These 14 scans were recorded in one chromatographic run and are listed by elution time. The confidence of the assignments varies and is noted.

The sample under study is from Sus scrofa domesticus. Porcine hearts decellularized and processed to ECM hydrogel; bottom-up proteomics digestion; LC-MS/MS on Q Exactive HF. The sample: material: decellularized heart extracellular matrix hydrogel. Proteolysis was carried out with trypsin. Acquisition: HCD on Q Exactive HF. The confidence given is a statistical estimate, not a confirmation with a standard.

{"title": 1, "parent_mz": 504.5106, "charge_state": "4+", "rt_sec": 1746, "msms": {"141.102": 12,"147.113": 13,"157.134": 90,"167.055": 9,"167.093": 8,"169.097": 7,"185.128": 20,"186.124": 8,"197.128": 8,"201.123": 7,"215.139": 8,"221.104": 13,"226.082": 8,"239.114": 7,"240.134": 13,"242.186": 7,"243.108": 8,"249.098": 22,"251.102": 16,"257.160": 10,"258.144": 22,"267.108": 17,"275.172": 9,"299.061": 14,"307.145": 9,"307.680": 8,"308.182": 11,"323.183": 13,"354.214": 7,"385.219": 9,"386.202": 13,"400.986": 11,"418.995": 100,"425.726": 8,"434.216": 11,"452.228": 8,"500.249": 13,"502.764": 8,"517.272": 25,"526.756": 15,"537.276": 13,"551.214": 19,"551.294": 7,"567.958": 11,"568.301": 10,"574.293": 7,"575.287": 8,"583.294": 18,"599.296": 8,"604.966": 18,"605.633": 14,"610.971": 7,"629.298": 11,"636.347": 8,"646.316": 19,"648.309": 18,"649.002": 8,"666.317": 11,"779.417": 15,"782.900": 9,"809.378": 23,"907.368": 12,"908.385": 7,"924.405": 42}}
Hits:
1) ALEH[Carbamidomethyl]KVDLKDYENQQK [less likely]
2) [Carbamidomethyl]-ALEHKVDLKDYENQQK [less likely]
3) ALEHK[Carbamidomethyl]VDLKDYENQQK [less likely]
Positional isomers that this scan does not fully resolve.
Annotated peaks (best match):
147.113,y1
157.134,a2
185.128,b2
242.186,internal LK
243.108,internal NQ
257.160,y2-18
258.144,y2-17
275.172,y2
323.183,internal H[Carbamidomethyl]K
385.219,y3-18
386.202,y3-17
425.726,b7^2
434.216,internal EH[Carbamidomethyl]K-18
452.228,internal EH[Carbamidomethyl]K
517.272,y4
526.756,y8^2
537.276,internal H[Carbamidomethyl]KVD
551.294,internal EH[Carbamidomethyl]KV
567.958,y13^3
574.293,y9-18^2
583.294,y9^2
610.971,y14^3
636.347,b5
646.316,y5
809.378,y6
924.405,y7

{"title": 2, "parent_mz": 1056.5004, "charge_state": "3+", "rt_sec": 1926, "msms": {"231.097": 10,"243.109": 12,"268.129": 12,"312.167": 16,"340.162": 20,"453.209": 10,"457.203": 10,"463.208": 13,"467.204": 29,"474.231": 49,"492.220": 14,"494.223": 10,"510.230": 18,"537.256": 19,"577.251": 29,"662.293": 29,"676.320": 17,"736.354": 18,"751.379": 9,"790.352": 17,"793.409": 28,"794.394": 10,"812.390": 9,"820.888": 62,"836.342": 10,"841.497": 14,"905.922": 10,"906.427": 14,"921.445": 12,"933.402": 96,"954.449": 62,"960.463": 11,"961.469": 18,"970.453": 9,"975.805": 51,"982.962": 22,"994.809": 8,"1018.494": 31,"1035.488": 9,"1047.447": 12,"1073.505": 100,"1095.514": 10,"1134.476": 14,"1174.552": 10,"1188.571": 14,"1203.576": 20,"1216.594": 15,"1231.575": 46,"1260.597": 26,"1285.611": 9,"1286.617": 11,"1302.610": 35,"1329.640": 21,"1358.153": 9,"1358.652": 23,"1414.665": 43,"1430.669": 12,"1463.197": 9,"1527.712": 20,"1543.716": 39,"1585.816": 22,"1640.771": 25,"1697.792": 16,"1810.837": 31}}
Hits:
1) GGAGPP[Oxidation]GPEGGKGPAGPP[Oxidation]GPP[Oxidation]GAAGTP[Oxidation]GLQGMP[Oxidation]GER [more likely than not]
Annotated peaks:
243.109,b4
268.129,internal GPP[Oxidation]
312.167,a5
340.162,b5
453.209,b6
457.203,y4-17
474.231,y4
492.220,b7-18
494.223,internal PP[Oxidation]GPE
510.230,b7
537.256,y10^2
662.293,y6
790.352,y7
820.888,y17^2
905.922,y19^2
906.427,y19^2 iso1
954.449,y20^2
960.463,y9
982.962,y21^2
994.809,y33^3
1035.488,b13
1073.505,y10
1095.514,y24^2
1174.552,y11
1203.576,b15
1216.594,y27^2
1231.575,y12
1260.597,b16
1302.610,y13
1329.640,y29^2
1358.153,y30^2
1358.652,y30^2 iso1
1414.665,y31^2
1430.669,y15
1463.197,y32^2
1527.712,b19
1543.716,y16
1640.771,y17
1697.792,y18
1810.837,y19

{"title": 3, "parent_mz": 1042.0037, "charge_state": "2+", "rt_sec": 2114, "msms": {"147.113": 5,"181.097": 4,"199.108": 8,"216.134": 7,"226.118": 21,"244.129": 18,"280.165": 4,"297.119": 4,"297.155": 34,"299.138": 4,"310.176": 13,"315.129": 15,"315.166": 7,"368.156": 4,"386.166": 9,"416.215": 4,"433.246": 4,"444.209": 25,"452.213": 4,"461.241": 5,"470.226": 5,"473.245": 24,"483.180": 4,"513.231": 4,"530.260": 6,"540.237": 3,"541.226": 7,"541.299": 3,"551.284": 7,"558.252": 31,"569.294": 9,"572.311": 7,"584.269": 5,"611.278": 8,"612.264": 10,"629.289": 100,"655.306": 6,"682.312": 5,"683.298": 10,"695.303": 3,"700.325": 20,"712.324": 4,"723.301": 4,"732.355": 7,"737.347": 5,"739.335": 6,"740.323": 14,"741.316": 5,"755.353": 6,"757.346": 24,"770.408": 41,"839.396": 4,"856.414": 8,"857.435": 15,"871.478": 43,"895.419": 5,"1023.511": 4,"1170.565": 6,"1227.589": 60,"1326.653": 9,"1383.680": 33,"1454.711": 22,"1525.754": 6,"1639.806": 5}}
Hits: unassigned

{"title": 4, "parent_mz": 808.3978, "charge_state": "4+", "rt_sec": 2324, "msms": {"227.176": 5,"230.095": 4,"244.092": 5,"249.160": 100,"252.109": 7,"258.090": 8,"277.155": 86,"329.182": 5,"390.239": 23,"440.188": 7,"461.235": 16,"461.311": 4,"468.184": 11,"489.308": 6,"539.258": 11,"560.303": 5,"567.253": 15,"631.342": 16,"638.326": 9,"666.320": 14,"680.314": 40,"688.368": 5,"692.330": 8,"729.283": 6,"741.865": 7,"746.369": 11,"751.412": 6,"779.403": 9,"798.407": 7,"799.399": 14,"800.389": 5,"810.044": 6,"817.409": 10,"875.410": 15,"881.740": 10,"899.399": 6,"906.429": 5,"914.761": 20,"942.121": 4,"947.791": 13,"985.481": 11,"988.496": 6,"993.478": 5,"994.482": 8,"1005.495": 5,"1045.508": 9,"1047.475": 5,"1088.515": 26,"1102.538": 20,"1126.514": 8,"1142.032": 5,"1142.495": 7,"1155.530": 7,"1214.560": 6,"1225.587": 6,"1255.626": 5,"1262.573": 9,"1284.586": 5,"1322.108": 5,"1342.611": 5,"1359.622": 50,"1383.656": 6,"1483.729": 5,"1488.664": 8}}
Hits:
1) YLIVVTDGH[Carbamidomethyl]PLEGYKEPC[Carbamidomethyl]GGLEDAVNEAK [more likely than not]
Annotated peaks:
227.176,internal LI
230.095,internal PC[Carbamidomethyl]-28
244.092,internal NE
249.160,a2
252.109,internal GH[Carbamidomethyl]
258.090,internal PC[Carbamidomethyl]
277.155,b2
329.182,y3-18
390.239,b3
461.235,y4
461.311,a4
468.184,internal TDGH[Carbamidomethyl]
489.308,b4
560.303,y5
631.342,y6
680.314,y13^2
688.368,internal PLEGYK
746.369,y7
875.410,y8
881.740,y24^3
914.761,y25^3
947.791,y26^3
985.481,y27^3
988.496,y9
1045.508,y10
1088.515,y20^2
1102.538,y11
1262.573,y12
1322.108,y24^2
1359.622,y13
1488.664,y14

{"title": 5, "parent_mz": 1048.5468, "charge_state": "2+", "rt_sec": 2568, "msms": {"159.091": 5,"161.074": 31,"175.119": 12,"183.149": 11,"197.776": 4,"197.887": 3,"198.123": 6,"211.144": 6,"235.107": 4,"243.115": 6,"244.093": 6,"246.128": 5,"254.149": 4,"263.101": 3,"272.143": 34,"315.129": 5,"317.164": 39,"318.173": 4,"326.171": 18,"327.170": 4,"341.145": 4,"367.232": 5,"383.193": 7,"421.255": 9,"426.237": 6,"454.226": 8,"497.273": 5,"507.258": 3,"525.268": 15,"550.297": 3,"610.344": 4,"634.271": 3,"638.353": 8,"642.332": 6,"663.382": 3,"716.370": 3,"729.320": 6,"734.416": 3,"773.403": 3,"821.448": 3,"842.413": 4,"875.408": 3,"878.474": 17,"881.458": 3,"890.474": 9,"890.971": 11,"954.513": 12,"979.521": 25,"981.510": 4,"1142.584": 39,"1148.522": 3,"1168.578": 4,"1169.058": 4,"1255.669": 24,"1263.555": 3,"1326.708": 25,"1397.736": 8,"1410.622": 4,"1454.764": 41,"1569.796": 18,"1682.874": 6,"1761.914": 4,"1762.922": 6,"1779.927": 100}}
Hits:
1) [Carbamidomethyl]-MKPLDGAALYTGSALEFVR [more likely than not]
2) M[Carbamidomethyl]KPLDGAALYTGSALEFVR [less likely]
Positional isomers that this scan does not fully resolve.
Annotated peaks (best match):
161.074,a1
175.119,y1
183.149,internal PL-28
211.144,internal PL
244.093,internal DGA
315.129,internal DGAA
317.164,b2
326.171,internal PLD
383.193,internal PLDG
421.255,y3
454.226,internal PLDGA
525.268,internal PLDGAA
550.297,y4
642.332,b5
663.382,y5
734.416,y6
821.448,y7
878.474,y8
881.458,y17-18^2
890.474,y17^2
890.971,y17^2 iso1
954.513,b9
979.521,y9
1142.584,y10
1255.669,y11
1326.708,y12
1397.736,y13
1454.764,y14
1569.796,y15
1682.874,y16
1761.914,y17-18
1762.922,y17-18 iso1
1779.927,y17

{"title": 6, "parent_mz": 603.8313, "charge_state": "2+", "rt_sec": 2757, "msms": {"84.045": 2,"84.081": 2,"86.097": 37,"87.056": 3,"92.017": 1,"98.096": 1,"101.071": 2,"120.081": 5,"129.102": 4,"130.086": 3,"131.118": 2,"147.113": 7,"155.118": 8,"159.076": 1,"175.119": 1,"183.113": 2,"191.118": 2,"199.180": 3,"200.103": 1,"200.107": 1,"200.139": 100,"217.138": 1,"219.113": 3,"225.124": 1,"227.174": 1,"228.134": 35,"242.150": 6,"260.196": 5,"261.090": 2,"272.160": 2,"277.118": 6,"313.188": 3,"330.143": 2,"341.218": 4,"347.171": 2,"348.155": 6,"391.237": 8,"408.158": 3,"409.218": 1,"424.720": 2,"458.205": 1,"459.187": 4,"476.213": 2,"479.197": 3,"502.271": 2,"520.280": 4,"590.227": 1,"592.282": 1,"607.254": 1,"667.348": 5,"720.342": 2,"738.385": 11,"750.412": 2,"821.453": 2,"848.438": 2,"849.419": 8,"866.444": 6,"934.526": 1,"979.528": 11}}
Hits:
1) [Carbamidomethyl]-GLLQAFEMLK [more likely than not]
Annotated peaks:
84.045,E-18 immonium
84.081,K-17 immonium
86.097,L/I immonium
87.056,a1
101.071,Q immonium
120.081,F immonium
129.102,y1-18
130.086,y1-17
147.113,y1
191.118,internal AF-28
199.180,internal LL-28
200.103,internal QA
200.139,a2
219.113,internal AF
227.174,internal LL
228.134,b2
242.150,internal LQ
260.196,y2
261.090,internal EM
277.118,internal FE
313.188,internal LQA
330.143,internal AFE-18
341.218,b3
347.171,internal QAF
348.155,internal AFE
391.237,y3
408.158,internal FEM
424.720,y7-18^2
476.213,internal QAFE
479.197,internal AFEM
502.271,y4-18
520.280,y4
667.348,y5
738.385,y6
848.438,y7-18
849.419,y7-17
866.444,y7
979.528,y8

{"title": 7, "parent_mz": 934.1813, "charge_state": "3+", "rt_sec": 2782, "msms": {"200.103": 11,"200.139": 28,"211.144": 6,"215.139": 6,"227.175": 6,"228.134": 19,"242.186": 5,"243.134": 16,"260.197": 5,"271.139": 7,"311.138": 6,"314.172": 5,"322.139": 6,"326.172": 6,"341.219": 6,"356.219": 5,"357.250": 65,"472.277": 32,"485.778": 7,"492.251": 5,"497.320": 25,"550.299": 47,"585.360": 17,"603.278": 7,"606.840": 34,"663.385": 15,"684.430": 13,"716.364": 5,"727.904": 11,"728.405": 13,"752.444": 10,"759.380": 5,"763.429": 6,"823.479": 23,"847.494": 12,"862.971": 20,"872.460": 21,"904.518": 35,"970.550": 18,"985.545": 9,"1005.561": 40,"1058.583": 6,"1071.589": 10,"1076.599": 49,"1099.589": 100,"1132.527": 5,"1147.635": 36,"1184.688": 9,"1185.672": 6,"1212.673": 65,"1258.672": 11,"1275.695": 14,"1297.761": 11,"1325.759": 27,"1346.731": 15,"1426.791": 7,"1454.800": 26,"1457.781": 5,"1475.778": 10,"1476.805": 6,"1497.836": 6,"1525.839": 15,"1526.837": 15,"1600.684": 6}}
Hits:
1) [Carbamidomethyl]-GIIRPGTAFELLEAQAATGYVIDPIK [more likely than not]
Annotated peaks:
200.103,internal AQ
200.139,a2
211.144,internal PI
215.139,internal EL-28
227.175,internal II
228.134,b2
242.186,y2-18
243.134,internal EL
260.197,y2
271.139,internal AQA
314.172,internal LEA
322.139,internal TGY
326.172,internal IDP
341.219,b3
356.219,internal ELL
357.250,y3
472.277,y4
485.778,b9^2
497.320,b4
550.299,b10^2
585.360,y5
603.278,internal PGTAFE
606.840,b11^2
663.385,b12^2
684.430,y6
727.904,b13^2
728.405,b13^2 iso1
752.444,b7
763.429,b14^2
823.479,b8
847.494,y7
862.971,b16^2
904.518,y8
970.550,b9
1005.561,y9
1058.583,y10-18
1071.589,a10
1076.599,y10
1099.589,b10
1147.635,y11
1212.673,b11
1258.672,y12-17
1275.695,y12
1297.761,a12
1325.759,b12
1346.731,y13
1454.800,b13
1475.778,y14
1497.836,a14
1525.839,b14
1526.837,b14 iso1

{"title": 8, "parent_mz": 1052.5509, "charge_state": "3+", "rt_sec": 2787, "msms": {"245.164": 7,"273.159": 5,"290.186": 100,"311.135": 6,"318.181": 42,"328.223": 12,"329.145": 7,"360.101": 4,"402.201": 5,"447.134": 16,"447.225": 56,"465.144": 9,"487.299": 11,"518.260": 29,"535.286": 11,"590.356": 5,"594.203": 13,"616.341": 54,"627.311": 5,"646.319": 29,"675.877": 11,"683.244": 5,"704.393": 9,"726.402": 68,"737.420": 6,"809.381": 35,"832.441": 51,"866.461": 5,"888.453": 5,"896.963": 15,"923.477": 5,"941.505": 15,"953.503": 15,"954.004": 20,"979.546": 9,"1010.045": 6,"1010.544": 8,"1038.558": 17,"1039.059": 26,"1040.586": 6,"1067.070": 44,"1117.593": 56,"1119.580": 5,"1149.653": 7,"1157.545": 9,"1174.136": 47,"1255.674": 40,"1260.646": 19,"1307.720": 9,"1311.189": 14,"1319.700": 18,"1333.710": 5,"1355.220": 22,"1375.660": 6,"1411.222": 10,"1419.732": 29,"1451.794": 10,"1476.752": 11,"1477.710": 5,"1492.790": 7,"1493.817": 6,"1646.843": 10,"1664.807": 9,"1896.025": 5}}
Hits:
1) [Carbamidomethyl]-FLEAQYLTGGLIEPDTPGRVPLDEALQR [more likely than not]
Annotated peaks:
290.186,a2
311.135,internal EAQ-18
318.181,b2
329.145,internal EAQ
447.225,b3
487.299,y4
518.260,b4
616.341,y5
646.319,b5
675.877,y12^2
726.402,y13^2
809.381,b6
832.441,y15^2
888.453,y16-17^2
896.963,y16^2
941.505,y8
953.503,y17^2
954.004,y17^2 iso1
1010.045,y18^2
1010.544,y18^2 iso1
1038.558,y19^2
1039.059,y19^2 iso1
1067.070,y20^2
1117.593,y21^2
1174.136,y22^2
1255.674,y23^2
1311.189,y24-17^2
1319.700,y24^2
1333.710,y12-17
1355.220,y25^2
1411.222,y26-17^2
1419.732,y26^2
1451.794,y13
1646.843,y15-17

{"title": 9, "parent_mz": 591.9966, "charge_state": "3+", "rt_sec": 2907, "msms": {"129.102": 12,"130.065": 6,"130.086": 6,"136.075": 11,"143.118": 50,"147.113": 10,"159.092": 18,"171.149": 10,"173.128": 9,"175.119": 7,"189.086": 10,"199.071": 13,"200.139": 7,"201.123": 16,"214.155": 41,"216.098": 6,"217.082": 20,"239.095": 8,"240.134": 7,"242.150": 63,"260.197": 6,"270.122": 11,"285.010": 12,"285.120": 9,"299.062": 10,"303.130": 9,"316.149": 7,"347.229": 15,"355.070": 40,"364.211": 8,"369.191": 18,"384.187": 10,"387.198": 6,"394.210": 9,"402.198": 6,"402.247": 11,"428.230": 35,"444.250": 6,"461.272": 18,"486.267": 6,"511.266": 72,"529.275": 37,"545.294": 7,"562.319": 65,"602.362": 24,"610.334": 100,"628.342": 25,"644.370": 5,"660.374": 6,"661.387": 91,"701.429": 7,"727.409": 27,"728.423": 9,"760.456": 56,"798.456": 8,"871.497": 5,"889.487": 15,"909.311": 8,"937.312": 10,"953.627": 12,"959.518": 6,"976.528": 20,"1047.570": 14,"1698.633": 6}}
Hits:
1) [Carbamidomethyl]-LAWTVVASEVVTNSLK [more likely than not]
Annotated peaks:
129.102,y1-18
130.086,y1-17
143.118,a1
147.113,y1
159.092,W immonium
173.128,internal TV-28
189.086,internal SE-28
199.071,internal SE-18
201.123,internal TV
214.155,a2
216.098,internal TN
217.082,internal SE
242.150,b2
260.197,y2
285.120,internal TNS-18
303.130,internal TNS
316.149,internal SEV
347.229,y3
402.198,internal VTNS
428.230,b3
444.250,y4-17
461.272,y4
486.267,internal WTVV
511.266,b4-18
529.275,b4
545.294,y5-17
562.319,y5
610.334,b5-18
628.342,b5
661.387,y6
727.409,b6
760.456,y7
798.456,b7
871.497,y8-18
889.487,y8
976.528,y9
1047.570,y10

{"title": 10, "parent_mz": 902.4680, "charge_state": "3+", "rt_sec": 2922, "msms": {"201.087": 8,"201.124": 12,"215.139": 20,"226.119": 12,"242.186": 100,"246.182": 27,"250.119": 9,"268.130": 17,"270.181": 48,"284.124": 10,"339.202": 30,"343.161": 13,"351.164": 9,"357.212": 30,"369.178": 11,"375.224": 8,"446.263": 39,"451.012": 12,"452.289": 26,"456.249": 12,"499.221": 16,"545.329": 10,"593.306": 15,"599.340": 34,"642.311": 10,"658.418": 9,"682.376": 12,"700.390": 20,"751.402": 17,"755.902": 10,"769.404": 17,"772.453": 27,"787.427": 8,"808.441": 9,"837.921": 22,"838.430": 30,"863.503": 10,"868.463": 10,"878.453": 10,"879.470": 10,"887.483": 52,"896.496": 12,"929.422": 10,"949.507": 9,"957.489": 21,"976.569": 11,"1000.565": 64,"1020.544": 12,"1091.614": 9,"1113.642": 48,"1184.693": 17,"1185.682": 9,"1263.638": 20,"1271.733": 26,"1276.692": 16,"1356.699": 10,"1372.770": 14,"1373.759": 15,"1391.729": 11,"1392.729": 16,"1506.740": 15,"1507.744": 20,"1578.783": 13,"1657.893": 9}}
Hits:
1) [Carbamidomethyl]-LVSLETSC[Carbamidomethyl]TPSTTSAILDNLVAEVK [more likely than not]
Annotated peaks:
201.087,internal AE
201.124,internal SL
242.186,a2
246.182,y2
270.181,b2
339.202,b3-18
343.161,internal LDN
357.212,b3
375.224,y3
446.263,y4
452.289,b4-18
456.249,internal ILDN
545.329,y5
599.340,b5
658.418,y6
682.376,b6-18
700.390,b6
769.404,b7-18
772.453,y7
787.427,b7
887.483,y8
929.422,b8-18
1000.565,y9
1113.642,y10
1184.693,y11
1271.733,y12
1372.770,y13
1657.893,y16

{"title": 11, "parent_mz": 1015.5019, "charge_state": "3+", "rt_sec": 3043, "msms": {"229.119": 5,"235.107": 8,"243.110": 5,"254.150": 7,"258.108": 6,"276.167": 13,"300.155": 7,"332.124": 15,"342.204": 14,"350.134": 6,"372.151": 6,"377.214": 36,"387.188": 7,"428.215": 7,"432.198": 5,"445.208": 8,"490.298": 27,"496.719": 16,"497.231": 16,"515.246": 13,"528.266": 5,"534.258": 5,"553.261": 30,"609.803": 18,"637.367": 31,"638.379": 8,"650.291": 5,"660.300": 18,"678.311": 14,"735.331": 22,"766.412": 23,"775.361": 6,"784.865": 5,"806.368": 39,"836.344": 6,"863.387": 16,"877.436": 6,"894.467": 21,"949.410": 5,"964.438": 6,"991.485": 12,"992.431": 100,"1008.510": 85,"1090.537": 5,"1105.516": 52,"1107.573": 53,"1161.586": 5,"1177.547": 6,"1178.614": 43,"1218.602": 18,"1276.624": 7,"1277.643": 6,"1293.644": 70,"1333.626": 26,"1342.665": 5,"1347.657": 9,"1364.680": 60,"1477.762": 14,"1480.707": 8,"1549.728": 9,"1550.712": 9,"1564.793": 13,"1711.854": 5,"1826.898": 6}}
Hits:
1) [Carbamidomethyl]-VPSSSYGAGELLDFSLADAVNQEFLTTR [more likely than not]
Annotated peaks:
229.119,internal LD
235.107,internal FS
243.110,internal NQ
254.150,b2
258.108,internal QE
276.167,y2
300.155,internal GEL
332.124,internal DFS-18
342.204,internal LLD
350.134,internal DFS
372.151,internal NQE
377.214,y3
387.188,internal SLAD
428.215,b4
490.298,y4
497.231,b5-18
515.246,b5
637.367,y5
660.300,b6-18
678.311,b6
735.331,b7
766.412,y6
806.368,b8
863.387,b9
877.436,y7-17
894.467,y7
964.438,a10
991.485,y8-17
992.431,b10
1008.510,y8
1105.516,b11
1107.573,y9
1161.586,y10-17
1178.614,y10
1218.602,b12
1276.624,y11-17
1293.644,y11
1333.626,b13
1347.657,y12-17
1364.680,y12
1477.762,y13
1480.707,b14
1549.728,b15-18
1564.793,y14
1711.854,y15
1826.898,y16

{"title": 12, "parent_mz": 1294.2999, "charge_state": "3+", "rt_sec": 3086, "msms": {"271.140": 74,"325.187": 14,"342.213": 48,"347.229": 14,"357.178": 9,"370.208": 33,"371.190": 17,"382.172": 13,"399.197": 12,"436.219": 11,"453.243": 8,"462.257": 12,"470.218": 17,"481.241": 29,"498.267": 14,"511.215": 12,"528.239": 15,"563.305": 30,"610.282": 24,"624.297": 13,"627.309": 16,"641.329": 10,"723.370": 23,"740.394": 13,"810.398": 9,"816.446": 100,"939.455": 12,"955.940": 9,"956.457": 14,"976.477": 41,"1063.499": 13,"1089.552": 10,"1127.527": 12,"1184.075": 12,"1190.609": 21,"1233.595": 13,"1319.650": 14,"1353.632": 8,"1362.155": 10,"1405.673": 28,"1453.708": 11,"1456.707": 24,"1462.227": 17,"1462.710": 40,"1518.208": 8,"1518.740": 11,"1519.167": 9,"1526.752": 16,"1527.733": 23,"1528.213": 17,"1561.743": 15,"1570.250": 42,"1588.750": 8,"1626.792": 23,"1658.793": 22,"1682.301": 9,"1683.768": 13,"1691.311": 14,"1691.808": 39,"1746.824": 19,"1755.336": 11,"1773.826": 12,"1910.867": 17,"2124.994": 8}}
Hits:
1) VGNVQELSELSEQVLETLHDAMHETLC[Carbamidomethyl]PGVTDISK at M+2 [almost certain]
Formula: C164H268N44O60S2
Bond coverage: 24 of 34
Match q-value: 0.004
Residues whose order the peaks leave open: V1-N3, S8-E9, E12-Q13, T17-L18, A21-M22, P28-V30, I33-K35
Annotated peaks:
271.140,b3
342.213,a4
347.229,y3
357.178,internal VQE
370.208,b4
371.190,internal QEL
399.197,internal GNVQ
462.257,y4
481.241,b5-17
498.267,b5
563.305,y5
610.282,b6-17
627.309,b6
723.370,b7-17
740.394,b7
810.398,b8-17
816.446,y8
955.940,y17^2
976.477,y9
1089.552,y10
1127.527,y20^2
1184.075,y21^2
1190.609,y11
1233.595,y22^2
1319.650,y12
1353.632,y24-17^2
1362.155,y24^2
1405.673,y25^2
1453.708,y26-17^2
1456.707,y13
1462.227,y26^2
1518.208,y27-17^2
1561.743,y28-17^2
1570.250,y28^2
1626.792,y29^2
1658.793,y15
1682.301,y30-18^2
1691.311,y30^2
1691.808,y30^2 iso1
1746.824,y31-17^2
1755.336,y31^2
1773.826,y16
1910.867,y17
2124.994,y19

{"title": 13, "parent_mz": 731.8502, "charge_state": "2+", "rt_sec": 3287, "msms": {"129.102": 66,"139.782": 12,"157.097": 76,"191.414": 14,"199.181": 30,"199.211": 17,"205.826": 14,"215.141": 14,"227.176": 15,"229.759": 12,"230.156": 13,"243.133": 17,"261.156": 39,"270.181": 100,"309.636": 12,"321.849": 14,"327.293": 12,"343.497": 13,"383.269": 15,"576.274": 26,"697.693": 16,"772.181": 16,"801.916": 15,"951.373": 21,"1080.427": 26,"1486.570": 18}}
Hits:
1) [Carbamyl]-LLIEMEDWEGGK [highly likely]
Formula: C64H99N15O22S
Bond coverage: 6 of 11
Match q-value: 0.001
Residues whose order the peaks leave open: M5-D7, W8-E9, G10-K12
Annotated peaks:
129.102,a1
157.097,b1
199.181,internal LI-28
227.176,internal LI
243.133,internal IE
261.156,y3
270.181,b2
383.269,b3
576.274,y5
951.373,y8
1080.427,y9

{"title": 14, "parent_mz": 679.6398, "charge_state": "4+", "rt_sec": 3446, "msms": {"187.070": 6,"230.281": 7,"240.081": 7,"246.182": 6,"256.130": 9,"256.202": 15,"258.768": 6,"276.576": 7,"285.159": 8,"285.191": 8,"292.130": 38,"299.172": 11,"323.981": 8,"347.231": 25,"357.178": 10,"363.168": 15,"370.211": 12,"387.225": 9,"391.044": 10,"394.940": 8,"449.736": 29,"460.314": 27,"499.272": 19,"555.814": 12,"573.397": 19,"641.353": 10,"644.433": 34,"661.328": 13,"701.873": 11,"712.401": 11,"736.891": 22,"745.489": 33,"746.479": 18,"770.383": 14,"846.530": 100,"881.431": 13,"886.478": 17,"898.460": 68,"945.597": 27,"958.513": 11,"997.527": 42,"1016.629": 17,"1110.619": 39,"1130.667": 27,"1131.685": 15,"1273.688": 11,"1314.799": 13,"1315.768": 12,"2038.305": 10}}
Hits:
1) [Carbamidomethyl]-VKLDQAGEVLYQALNAVTTAILTVK [about even]
2) VK[Carbamidomethyl]LDQAGEVLYQALNAVTTAILTVK [less likely]
Positional isomers that this scan does not fully resolve.
Annotated peaks (best match):
187.070,internal GE
246.182,y2
285.191,b2
292.130,internal YQ
299.172,internal ALN
347.231,y3
357.178,internal LDQ
363.168,internal YQA
370.211,internal ALNA
387.225,internal TTAI
449.736,b8^2
460.314,y4
499.272,b9^2
555.814,b10^2
573.397,y5
641.353,b5
644.433,y6
712.401,b6
736.891,b13^2
745.489,y7
846.530,y8
881.431,b8-17
898.460,b8
945.597,y9
997.527,b9
1016.629,y10
1110.619,b10
1130.667,y11
1273.688,b11
1314.799,y13